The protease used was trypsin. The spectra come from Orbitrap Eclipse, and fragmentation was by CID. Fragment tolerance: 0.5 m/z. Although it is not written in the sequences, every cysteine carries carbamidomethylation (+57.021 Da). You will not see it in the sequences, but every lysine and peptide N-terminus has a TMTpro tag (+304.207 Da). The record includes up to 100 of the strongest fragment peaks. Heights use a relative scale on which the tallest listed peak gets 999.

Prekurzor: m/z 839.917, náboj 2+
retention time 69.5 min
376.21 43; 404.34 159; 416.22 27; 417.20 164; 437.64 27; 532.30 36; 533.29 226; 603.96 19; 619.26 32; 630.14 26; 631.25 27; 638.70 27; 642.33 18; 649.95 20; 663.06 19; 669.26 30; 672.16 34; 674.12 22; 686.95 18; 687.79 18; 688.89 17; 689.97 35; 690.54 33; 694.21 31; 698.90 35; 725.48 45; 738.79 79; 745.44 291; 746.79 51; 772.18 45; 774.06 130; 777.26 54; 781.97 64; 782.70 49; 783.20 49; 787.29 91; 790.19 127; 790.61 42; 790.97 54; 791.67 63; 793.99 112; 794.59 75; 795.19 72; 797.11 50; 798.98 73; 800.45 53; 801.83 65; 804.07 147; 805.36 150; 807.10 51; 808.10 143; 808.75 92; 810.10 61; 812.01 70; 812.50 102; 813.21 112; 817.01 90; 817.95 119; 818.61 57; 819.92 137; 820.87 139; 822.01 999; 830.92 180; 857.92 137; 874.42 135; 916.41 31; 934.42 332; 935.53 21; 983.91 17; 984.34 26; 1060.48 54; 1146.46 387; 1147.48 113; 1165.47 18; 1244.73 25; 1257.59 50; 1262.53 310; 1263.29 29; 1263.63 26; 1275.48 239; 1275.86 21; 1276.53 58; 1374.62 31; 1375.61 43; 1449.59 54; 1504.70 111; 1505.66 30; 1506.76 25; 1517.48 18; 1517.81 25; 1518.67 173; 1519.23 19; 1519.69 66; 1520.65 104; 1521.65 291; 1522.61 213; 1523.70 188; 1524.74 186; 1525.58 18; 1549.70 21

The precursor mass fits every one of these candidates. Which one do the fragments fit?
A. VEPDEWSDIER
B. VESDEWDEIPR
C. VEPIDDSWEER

VEPDEWSDIER, labeled A. In terms of matched b and y ions, the counts are 17 for A, 7 for B and 11 for C.

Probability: 99%
Peak identities:
417.20: y3+
532.30: y4+
619.26: y5+
805.36: y6+
934.42: y7+
1146.46: y9+
1275.48: y10+
404.34: b1+
533.29: b2+
745.44: b4+
874.42: b5+
1060.48: b6+
1262.53: b8+
1375.61: b9+
1504.70: b10+
787.29: y6-H2O+
916.41: y7-H2O+
1257.59: y10-H2O+
376.21: a1+
830.92: precursor-H2O++
935.53: y7+ iso1
1505.66: b10+ iso1